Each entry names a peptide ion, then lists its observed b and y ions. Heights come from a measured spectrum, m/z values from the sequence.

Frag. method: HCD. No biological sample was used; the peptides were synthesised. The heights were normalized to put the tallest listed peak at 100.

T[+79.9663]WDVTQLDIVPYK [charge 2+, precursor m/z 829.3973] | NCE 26
147.1128|11.0[y1] 368.1006|5.0[b2] 407.2289|100.0[y3]
483.1275|6.0[b3] 506.2973|17.0[y4] 619.3813|6.0[y5]
734.4083|18.0[y6] 847.4924|19.0[y7] 975.5510|18.0[y8]
1076.5986|54.0[y9] 1175.6670|29.0[y10] 1290.6940|24.0[y11]
1476.7733|7.0[y12]

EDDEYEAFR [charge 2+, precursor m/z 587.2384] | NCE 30
175.1190|28.0[y1] 245.0768|38.0[b2] 322.1874|24.0[y2]
343.1689|1.0[y5++] 360.1038|8.0[b3] 393.2245|63.0[y3]
489.1464|2.0[b4] 522.2671|90.0[y4] 685.3304|100.0[y5]
814.3730|23.0[y6] 929.4000|36.0[y7] 1044.4269|23.0[y8]

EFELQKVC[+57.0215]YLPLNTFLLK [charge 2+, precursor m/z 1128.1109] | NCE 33
147.1128|15.0[y1] 260.1969|21.0[y2] 277.1183|21.0[b2]
373.2809|15.0[y3] 406.1609|52.0[b3] 519.2449|17.0[b4]
520.3494|12.0[y4] 621.3970|14.0[y5] 647.3035|21.0[b5]
735.4399|13.0[y6] 775.3985|14.0[b6] 804.9627|14.0[y13++]
868.4398|4.0[b14++] 874.4669|39.0[b7] 945.5768|100.0[y8]
1034.4976|13.0[b8] 1058.6609|27.0[y9] 1197.5609|9.0[b9]
1221.7241|18.0[y10] 1310.6449|24.0[b10] 1381.7548|42.0[y11]
1480.8232|31.0[y12] 1608.9182|15.0[y13]

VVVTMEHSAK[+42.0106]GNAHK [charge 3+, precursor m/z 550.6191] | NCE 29
147.1128|5.0[y1] 199.1441|24.0[b2] 284.1717|3.0[y2]
298.2125|2.0[b3] 355.2088|2.0[y3] 496.2570|10.0[y9++]
526.2732|4.0[y5] 560.7783|4.0[y10++] 626.2986|15.0[y11++]
676.8224|43.0[y12++] 696.3787|3.0[y6] 726.3566|100.0[y13++]
767.4158|5.0[y7] 775.8908|16.0[y14++] 854.4479|8.0[y8]
991.5068|6.0[y9] 1120.5494|2.0[y10]

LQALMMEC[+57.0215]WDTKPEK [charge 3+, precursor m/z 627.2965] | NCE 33
147.1128|23.0[y1] 242.1499|81.0[b2] 276.1554|7.0[y2]
313.1870|45.0[b3] 373.2082|100.0[y3] 426.2711|3.0[b4]
452.2322|1.0[y7++] 501.3031|17.0[y4] 532.2475|15.0[y8++]
557.3116|4.0[b5] 596.7688|10.0[y9++] 602.3508|37.0[y5]
662.2890|31.0[y10++] 717.3777|34.0[y6] 727.8093|29.0[y11++]
819.8699|28.0[y13++] 883.8992|1.0[y14++] 903.4570|33.0[y7]
1063.4877|35.0[y8] 1192.5303|32.0[y9] 1323.5708|24.0[y10]
1454.6113|10.0[y11]

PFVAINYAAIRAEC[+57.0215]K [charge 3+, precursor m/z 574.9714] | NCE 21
245.1284|29.0[b2] 307.1435|5.0[y2] 344.1969|13.0[b3]
415.2340|6.0[b4] 528.3181|3.0[b5] 541.2766|2.0[y9++]
598.2980|12.0[y10++] 654.8401|18.0[y11++] 690.3586|50.0[y12++]
708.8853|6.0[b13++] 739.8928|100.0[y13++] 813.4271|28.0[y14++]
918.4825|1.0[y8]

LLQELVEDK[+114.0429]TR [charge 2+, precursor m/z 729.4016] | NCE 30
175.1190|15.0[y1] 227.1754|18.0[b2] 355.2340|19.0[b3]
484.2766|33.0[b4] 518.3045|13.0[y3] 597.3607|11.0[b5]
616.3175|15.0[y9++] 633.3315|26.0[y4] 762.3741|92.0[y5]
861.4424|100.0[y6] 974.5266|63.0[y7] 1103.5691|65.0[y8]
1231.6277|35.0[y9]

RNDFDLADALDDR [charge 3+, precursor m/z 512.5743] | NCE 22
175.1190|3.0[y1] 259.6321|4.0[y4++] 290.1459|14.0[y2]
295.1506|7.0[y5++] 324.6404|6.0[b5++] 352.6641|9.0[y6++]
381.1825|21.0[b6++] 386.1783|5.0[b3] 388.1827|7.0[y7++]
405.1729|51.0[y3] 416.7010|21.0[b7++] 444.7247|4.0[y8++]
474.2145|17.0[b8++] 509.7331|11.0[b9++] 518.2569|59.0[y4]
533.2466|6.0[b4] 589.2940|42.0[y5] 648.2736|88.0[b5]
704.3210|100.0[y6] 761.3577|84.0[b6] 775.3581|29.0[y7]
832.3948|20.0[b7] 888.4421|2.0[y8] 947.4218|22.0[b8]
1018.4589|12.0[b9]

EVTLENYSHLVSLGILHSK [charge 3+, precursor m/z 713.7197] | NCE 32
147.1128|15.1[y1] 229.1183|44.4[b2] 234.1448|22.2[y2]
330.1660|24.2[b3] 371.2037|49.5[y3] 484.2878|31.3[y4]
597.3719|14.1[y5] 645.8801|19.2[y12++] 654.3933|60.6[y6]
686.3356|4.0[b6] 727.4117|17.2[y13++] 767.4774|16.2[y7]
784.4332|47.5[y14++] 848.9545|97.0[y15++] 854.5094|79.8[y8]
905.4965|45.5[y16++] 953.5778|46.5[y9] 956.0204|100.0[y17++]
1066.6619|25.2[y10] 1203.7208|13.1[y11]

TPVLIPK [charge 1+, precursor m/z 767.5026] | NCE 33
147.1128|4.0[y1] 199.1077|6.0[b2] 244.1656|27.0[y2]
298.1761|42.0[b3] 357.2496|9.0[y3] 411.2602|100.0[b4]
470.3337|3.0[y4] 524.3442|33.0[b5] 621.3970|1.0[b6]

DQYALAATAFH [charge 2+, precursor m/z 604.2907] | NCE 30
156.0768|27.0[y1] 244.0928|100.0[b2] 303.1452|26.0[y2]
365.6978|1.0[y7++] 374.1823|15.0[y3] 407.1561|35.0[b3]
475.2299|17.0[y4] 478.1932|18.0[b4] 546.2671|26.0[y5]
591.2773|3.0[b5] 617.3042|41.0[y6] 730.3882|37.0[y7]
801.4254|30.0[y8] 964.4887|30.0[y9]

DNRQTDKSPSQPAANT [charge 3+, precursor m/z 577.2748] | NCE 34
120.0655|34.0[y1] 230.0771|2.0[b2] 234.1084|19.0[y2]
305.1456|3.0[y3] 376.1827|1.0[y4] 386.1783|6.0[b3]
429.7068|2.0[b7++] 473.2354|34.0[y5] 514.2368|7.0[b4]
521.7493|4.0[b9++] 565.2653|19.0[b10++] 615.2845|17.0[b5]
629.2946|100.0[b11++] 677.8209|4.0[b12++] 713.3395|29.0[b13++]
730.3115|28.0[b6] 748.8580|31.0[b14++] 805.8795|20.0[b15++]
858.4064|10.0[b7] 945.4385|8.0[b8] 1129.5232|1.0[b10]
1257.5818|4.0[b11]